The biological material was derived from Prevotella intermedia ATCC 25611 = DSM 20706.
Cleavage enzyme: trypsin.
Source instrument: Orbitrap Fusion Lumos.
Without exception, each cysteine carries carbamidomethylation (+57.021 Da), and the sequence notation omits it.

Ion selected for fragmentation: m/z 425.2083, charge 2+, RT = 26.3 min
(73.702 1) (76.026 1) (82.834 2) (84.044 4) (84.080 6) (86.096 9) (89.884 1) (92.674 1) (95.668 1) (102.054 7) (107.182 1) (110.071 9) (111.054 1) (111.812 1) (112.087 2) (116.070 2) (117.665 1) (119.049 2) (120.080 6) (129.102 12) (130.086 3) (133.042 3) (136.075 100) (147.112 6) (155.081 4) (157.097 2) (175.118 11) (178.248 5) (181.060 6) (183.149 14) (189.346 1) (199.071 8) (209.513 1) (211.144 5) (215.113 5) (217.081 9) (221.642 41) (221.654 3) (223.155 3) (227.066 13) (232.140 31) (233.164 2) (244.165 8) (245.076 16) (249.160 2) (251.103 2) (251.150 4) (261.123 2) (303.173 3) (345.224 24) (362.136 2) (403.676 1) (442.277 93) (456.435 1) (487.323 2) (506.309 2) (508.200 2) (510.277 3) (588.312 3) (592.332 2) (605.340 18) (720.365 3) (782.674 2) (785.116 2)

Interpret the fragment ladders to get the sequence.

Precursor m/z = 425.2083, charge = 2+, neutral mass = 848.402 Da.

y series, C-terminal end first, starting from the mass of water plus a proton (19.018):
y1 175.118: +156.100 = R
y2 232.140: +57.022 = G
y3 345.224: +113.084 = L/I
y4 442.277: +97.053 = P
y5 605.340: +163.063 = Y
y6 720.365: +115.025 = D
Remainder from the last y ion to MH+: 129.04 = E

Peptide: EDYPIGR | calculated mass: 848.403 Da. These steps cannot tell L from I.

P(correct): 99%
Fragment matches:
84.044	immonium E-H2O
86.096	immonium L/I
102.054	a1+
112.087	immonium R-NH3
136.075	immonium Y
175.118	y1+
183.149	PI-CO internal
211.144	PI internal
215.113	y2-NH3+
217.081	a2+
221.642	y4++
227.066	b2-H2O+
232.140	y2+
245.076	b2+
261.123	YP internal
303.173	y5++
345.224	y3+
442.277	y4+
588.312	y5-NH3+
605.340	y5+
720.365	y6+